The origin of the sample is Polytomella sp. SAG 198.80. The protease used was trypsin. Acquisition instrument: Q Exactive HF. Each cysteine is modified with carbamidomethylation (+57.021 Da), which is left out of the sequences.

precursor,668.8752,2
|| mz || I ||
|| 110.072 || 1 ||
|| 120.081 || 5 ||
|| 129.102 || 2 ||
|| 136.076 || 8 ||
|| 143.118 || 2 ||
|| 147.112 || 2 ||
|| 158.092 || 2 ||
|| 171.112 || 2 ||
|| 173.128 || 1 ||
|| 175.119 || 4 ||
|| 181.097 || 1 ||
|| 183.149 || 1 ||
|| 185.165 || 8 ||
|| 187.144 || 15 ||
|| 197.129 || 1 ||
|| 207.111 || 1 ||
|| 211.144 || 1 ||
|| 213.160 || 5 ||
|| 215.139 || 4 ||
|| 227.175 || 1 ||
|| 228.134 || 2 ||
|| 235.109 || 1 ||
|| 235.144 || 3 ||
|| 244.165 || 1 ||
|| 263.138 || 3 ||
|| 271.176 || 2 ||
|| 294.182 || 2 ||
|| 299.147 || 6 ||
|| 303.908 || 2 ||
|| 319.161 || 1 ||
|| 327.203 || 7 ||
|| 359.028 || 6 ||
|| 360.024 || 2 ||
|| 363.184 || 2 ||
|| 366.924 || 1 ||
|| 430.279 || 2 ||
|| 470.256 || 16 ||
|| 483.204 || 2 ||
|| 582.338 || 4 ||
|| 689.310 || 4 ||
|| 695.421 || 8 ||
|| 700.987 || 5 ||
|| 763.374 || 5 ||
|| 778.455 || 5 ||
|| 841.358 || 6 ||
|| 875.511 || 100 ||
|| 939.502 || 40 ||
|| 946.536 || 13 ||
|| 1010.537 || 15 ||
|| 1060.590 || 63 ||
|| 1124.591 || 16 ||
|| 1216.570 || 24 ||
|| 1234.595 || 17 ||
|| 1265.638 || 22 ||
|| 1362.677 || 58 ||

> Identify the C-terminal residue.
R = arginine.

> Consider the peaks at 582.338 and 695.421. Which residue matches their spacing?
Subtraction gives 113.083, which matches the residue mass of leucine or isoleucine (L/I) (113.084).

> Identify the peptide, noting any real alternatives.
1. VLNAPM(ox)LFFLR | high

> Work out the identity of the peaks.
Imm-F: 120.081
y1-17: 158.092
y1: 175.119
a2: 185.165
b2: 213.160
y2-17: 271.176
b3: 327.203
y7^2: 470.256
y4: 582.338
y5: 695.421
y6-64: 778.455
y7-64: 875.511
y7: 939.502
y8: 1010.537
y9-64: 1060.590
y9: 1124.591

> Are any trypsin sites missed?
No site was missed.

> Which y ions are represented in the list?
y1, y4, y5, y7, y8 and y9.